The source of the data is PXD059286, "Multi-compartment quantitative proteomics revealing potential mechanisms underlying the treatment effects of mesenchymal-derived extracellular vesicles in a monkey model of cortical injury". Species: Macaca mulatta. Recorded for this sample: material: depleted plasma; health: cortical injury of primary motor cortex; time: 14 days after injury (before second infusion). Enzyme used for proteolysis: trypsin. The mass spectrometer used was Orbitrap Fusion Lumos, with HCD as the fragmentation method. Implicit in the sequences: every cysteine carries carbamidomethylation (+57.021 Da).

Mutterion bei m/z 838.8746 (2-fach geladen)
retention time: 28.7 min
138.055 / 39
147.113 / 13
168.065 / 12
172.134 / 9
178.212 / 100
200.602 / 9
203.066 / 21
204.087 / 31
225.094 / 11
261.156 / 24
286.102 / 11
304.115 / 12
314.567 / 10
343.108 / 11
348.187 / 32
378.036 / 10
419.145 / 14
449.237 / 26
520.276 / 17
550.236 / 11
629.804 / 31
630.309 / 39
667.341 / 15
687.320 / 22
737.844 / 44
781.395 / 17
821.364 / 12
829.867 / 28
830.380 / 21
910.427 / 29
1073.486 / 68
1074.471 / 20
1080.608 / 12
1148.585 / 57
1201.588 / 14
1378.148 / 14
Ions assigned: y1 at 147.113 | b2 at 203.066 | y2 at 261.156 | b3-H2O at 286.102 | b3 at 304.115 | y3 at 348.187 | b4 at 419.145 | y4 at 449.237 | y5 at 520.276 | y11 2+ at 629.804 | y11 2+ 13C at 630.309 | y6 at 667.341 | y12 2+ at 687.320 | y13 2+ at 737.844 | parent-H2O 2+ at 829.867 | y8 at 910.427 | y9 at 1073.486 | y10 at 1201.588
Leading candidate: SDTN(+0.98)GKYENFATSNK
Probability: 0.99
Lower-ranked matches: none
Molecular formula: C70H105N19O29
Calculated mass: 1675.7326 Da
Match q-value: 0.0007
Precursor neutral mass: 1675.735 Da
Order not shown by the fragments: S1-D2, E8-N9